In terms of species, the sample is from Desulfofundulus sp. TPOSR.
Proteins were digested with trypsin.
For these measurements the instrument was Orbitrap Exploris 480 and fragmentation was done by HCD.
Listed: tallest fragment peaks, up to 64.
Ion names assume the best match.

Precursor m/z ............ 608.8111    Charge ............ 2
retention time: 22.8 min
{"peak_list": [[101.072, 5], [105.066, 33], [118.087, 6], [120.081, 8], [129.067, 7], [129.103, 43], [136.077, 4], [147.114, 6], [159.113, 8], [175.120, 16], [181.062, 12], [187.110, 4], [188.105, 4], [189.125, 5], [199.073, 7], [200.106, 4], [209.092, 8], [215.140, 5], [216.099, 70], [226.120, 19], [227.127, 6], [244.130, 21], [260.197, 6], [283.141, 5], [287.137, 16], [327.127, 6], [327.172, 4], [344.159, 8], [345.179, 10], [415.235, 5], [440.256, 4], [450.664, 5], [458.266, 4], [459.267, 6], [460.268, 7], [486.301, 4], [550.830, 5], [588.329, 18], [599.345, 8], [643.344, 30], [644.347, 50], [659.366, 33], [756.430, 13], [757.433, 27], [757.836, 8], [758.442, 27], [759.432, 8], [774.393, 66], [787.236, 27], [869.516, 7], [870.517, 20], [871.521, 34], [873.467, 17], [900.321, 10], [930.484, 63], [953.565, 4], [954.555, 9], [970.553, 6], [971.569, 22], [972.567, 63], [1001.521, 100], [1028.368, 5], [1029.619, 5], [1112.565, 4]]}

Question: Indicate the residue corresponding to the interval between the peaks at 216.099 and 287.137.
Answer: The interval measures 71.038 and matches alanine (A), residue mass 71.037.

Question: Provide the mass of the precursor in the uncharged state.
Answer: The calculation (m/z − 1.00728) × 2 returns 1215.608 Da.

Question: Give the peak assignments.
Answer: 175.12 is y1+ +R | 460.27 is y3+ +WV | 588.33 is y5+ +GA | 659.37 is y6+ +A | 774.39 is y7+ +D | 873.47 is y8+ +V | 930.48 is y9+ +G | 1001.52 is y10+ +A | 216.10 is b2+ +SQ | 287.14 is b3+ +A | 344.16 is b4+ +G | 199.07 is b2-NH3+ | 188.11 is a2+ | 129.07 is internal AG | 200.11 is internal QA | 101.07 is Imm-Q

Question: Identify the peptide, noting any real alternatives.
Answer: SQAGVDAGAWVR (99%)

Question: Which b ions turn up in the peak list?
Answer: b2, b3 and b4.